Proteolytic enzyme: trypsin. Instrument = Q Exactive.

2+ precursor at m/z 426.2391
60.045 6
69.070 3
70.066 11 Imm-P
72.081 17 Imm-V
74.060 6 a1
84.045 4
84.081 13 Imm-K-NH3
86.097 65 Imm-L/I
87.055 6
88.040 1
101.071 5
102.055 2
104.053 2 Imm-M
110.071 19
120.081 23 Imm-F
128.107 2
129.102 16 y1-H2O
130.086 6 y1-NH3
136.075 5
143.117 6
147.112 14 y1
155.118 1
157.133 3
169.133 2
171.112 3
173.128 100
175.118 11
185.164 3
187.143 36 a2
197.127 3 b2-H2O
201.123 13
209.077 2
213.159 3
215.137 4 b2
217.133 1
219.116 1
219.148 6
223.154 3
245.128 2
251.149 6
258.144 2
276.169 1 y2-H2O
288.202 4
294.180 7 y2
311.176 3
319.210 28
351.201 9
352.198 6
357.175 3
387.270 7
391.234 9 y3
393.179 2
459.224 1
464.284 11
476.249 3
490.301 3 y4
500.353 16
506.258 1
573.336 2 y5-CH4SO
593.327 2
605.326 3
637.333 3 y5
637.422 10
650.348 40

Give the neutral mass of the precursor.
With 1.00728 as the proton mass, (m/z − 1.00728) × 2 = 850.464 Da.

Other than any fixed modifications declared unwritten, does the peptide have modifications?
Yes, this peptide has oxidation on M3.

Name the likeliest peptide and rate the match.
TLM[Oxidation]VPFK, 90%
Probable second peptide in the scan: SLGELGFK/2 at m/z 425.74, with b2 201.123, b3 258.144, y3 351.201, y4 464.284, y5 593.327, y6 650.348